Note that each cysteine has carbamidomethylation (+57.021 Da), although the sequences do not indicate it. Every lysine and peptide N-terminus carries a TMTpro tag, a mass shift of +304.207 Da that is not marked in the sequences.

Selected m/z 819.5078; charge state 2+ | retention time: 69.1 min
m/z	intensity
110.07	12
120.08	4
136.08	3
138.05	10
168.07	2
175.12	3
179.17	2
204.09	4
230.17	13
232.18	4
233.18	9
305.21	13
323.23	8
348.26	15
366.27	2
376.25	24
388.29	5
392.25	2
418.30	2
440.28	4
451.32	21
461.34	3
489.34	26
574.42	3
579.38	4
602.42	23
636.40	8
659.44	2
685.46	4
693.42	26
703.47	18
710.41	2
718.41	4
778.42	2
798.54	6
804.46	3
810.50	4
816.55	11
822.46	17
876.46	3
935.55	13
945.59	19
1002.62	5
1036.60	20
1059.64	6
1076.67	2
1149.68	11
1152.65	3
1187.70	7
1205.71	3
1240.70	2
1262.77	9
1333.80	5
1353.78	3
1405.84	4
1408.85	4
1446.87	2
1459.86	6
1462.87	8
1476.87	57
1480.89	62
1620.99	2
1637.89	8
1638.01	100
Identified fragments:
451.32 → y1 +K
579.38 → y2 +Q
636.40 → y3 +G
693.42 → y4 +G
822.46 → y5 +E
935.55 → y6 +L
1036.60 → y7 +T
1149.68 → y8 +L
1262.77 → y9 +L
376.25 → b1 +A
489.34 → b2 +L
602.42 → b3 +L
703.47 → b4 +T
816.55 → b5 +L
945.59 → b6 +E
1002.62 → b7 +G
1059.64 → b8 +G
1187.70 → b9 +Q
804.46 → y5-18
685.46 → b4-18
798.54 → b5-18
348.26 → a1
461.34 → a2
574.42 → a3
810.50 → prec-18^2+
1638.01 → prec
305.21 → cleaved tag
Ranking: {"ALLTLEGGQK": "99%"}
Mods: only the fixed ones
Elemental formula: C61[13C]14H130N14[15N]4O21
Precursor error: +0.1 ppm
From protein: FAM20 C-terminal domain-containing protein (Fam20b, A6ID16)
Protein positions: 110-119
Taxon: Rattus norvegicus
Measured neutral mass: 1637.001 Da

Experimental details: Sample from Rattus norvegicus. The enzyme used for digestion was trypsin. The data come from Q Exactive HF.